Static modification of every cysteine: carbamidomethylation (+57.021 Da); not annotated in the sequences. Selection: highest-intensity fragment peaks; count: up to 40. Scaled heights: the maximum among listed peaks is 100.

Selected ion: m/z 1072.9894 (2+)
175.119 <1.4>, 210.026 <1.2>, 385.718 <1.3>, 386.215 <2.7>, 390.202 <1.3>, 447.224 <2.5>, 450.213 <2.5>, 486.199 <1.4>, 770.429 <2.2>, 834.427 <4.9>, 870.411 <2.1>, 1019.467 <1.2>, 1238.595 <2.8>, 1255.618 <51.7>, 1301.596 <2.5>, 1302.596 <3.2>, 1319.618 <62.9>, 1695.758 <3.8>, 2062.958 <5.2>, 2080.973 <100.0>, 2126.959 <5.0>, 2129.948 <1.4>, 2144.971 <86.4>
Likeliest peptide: (+42.01)-SLFGYTDPWSDLRDM(+15.99)QR, probability 90%
Monoisotopic mass: 2143.9633 Da
Share of listed intensity explained: 66%
Bonds covered: 6 of 16
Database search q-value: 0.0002
Source protein: Hsp20/alpha crystallin superfamily protein (ACA1_390590, L8GQ10)
Stretches of unproven order: S1-F3, Y5-D7, P8-D11, L12-D14, M15-Q16
Peak annotations: 175.119 y1 | 386.215 y3-CH4SO | 390.202 b3 | 447.224 b4 | 450.213 y3 | 486.199 int. DPWS | 770.429 y6-CH4SO | 834.427 y6 | 1019.467 y8-NH3 | 1255.618 y10-CH4SO | 1301.596 y10-H2O | 1302.596 y10-NH3 | 1319.618 y10 | 1695.758 b14 | 2144.971 prec

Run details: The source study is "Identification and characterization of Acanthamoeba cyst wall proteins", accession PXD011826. Species sampled: Acanthamoeba castellanii str. Neff. Conditions of this sample: strain: Neff; material: purified mature cyst walls. Digestion of the proteins employed trypsin.